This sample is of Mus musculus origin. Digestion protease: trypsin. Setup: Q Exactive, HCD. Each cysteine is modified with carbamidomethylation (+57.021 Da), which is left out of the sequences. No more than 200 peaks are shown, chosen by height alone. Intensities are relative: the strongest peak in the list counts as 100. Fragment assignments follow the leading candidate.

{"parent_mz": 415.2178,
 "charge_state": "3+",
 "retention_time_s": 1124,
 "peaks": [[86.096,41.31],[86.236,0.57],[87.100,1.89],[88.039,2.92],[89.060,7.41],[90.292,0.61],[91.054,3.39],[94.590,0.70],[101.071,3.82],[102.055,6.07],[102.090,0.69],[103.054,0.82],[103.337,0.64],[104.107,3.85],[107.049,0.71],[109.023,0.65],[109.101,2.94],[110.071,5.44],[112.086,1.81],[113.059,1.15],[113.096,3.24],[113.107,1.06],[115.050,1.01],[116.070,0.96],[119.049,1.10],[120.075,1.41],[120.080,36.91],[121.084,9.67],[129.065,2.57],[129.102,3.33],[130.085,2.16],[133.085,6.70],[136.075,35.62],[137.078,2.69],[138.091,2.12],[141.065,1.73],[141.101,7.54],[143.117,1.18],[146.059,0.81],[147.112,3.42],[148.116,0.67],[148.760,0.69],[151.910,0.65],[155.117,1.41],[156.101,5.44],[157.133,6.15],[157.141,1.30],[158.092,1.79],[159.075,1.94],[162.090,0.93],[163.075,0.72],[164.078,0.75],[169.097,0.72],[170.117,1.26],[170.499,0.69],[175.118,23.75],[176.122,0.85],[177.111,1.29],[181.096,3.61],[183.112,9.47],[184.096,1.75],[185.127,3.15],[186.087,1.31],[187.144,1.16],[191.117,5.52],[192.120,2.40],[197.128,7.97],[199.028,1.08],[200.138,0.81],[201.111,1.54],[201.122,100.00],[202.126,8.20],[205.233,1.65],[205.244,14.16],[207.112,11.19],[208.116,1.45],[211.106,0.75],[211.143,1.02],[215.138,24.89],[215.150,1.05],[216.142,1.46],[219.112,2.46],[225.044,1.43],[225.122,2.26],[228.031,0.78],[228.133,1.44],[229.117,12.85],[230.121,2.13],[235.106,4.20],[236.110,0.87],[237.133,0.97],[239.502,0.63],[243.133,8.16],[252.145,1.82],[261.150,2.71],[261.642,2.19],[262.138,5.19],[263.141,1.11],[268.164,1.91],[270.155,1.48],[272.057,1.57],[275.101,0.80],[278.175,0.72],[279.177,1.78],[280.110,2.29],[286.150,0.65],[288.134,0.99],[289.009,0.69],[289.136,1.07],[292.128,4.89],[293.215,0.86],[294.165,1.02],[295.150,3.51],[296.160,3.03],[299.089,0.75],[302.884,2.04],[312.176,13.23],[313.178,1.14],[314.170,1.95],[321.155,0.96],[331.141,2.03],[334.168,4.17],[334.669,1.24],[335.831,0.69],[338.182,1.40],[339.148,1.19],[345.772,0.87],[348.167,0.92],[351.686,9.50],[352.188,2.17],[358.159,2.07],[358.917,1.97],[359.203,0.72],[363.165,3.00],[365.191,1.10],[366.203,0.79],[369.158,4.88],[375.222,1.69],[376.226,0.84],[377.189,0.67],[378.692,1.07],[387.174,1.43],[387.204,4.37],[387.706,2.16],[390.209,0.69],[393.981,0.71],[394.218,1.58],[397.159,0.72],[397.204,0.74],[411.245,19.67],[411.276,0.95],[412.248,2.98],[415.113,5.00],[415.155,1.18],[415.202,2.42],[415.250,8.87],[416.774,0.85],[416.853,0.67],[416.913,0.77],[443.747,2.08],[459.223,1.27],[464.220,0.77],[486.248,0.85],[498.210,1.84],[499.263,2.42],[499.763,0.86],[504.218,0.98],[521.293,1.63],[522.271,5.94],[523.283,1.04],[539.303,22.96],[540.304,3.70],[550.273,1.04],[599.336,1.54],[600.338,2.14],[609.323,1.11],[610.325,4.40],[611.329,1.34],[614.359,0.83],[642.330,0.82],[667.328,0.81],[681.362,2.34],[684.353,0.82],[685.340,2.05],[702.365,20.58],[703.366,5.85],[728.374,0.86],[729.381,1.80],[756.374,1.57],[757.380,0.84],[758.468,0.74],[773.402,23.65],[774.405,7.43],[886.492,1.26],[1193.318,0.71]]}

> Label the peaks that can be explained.
immonium L/I = 86.096 | immonium L/I iso1 = 87.100 | a1 = 88.039 | immonium Q = 101.071 | immonium E = 102.055 | immonium H = 110.071 | immonium R-NH3 = 112.086 | immonium Y = 136.075 | immonium Y iso1 = 137.078 | int. LA-CO = 157.133 | y1-NH3 = 158.092 | y1 = 175.118 | y1 iso1 = 176.122 | int. LA = 185.127 | int. QV-CO = 200.138 | a2 = 201.122 | a2 iso1 = 202.126 | int. AY-CO = 207.112 | int. AY-CO iso1 = 208.116 | b2-H2O = 211.106 | int. LE-CO = 215.138 | int. LE-CO iso1 = 216.142 | int. LE-H2O = 225.122 | int. QV = 228.133 | b2 = 229.117 | b2 iso1 = 230.121 | int. AY = 235.106 | int. AY iso1 = 236.110 | int. VH = 237.133 | int. LE = 243.133 | y4-NH3++ = 261.642 | y4++ = 270.155 | int. YQ = 292.128 | y2-H2O = 294.165 | y2-NH3 = 295.150 | int. ELA-H2O = 296.160 | y2 = 312.176 | y2 iso1 = 313.178 | int. ELA = 314.170 | y5++ = 351.686 | y5++ iso1 = 352.188 | b3 = 358.159 | int. AYQ = 363.165 | int. QVH = 365.191 | y6-NH3++ = 378.692 | y6++ = 387.204 | y6++ iso1 = 387.706 | y3-NH3 = 394.218 | y3 = 411.245 | y3 iso1 = 412.248 | y7++ = 443.747 | y8-H2O++ = 499.263 | y8-H2O++ iso1 = 499.763 | y4-H2O = 521.293 | y4-NH3 = 522.271 | y4 = 539.303 | y4 iso1 = 540.304 | y5-NH3 = 685.340 | y5 = 702.365 | y5 iso1 = 703.366 | y6-NH3 = 756.374 | y6-NH3 iso1 = 757.380 | y6 = 773.402 | y6 iso1 = 774.405 | y7 = 886.492

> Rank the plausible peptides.
* DLELAYQVHR, probability 0.99

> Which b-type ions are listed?
b2 and b3.

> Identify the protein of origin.
Small ribosomal subunit protein mS39 (Ptcd3, Q14C51), residues 428 to 437.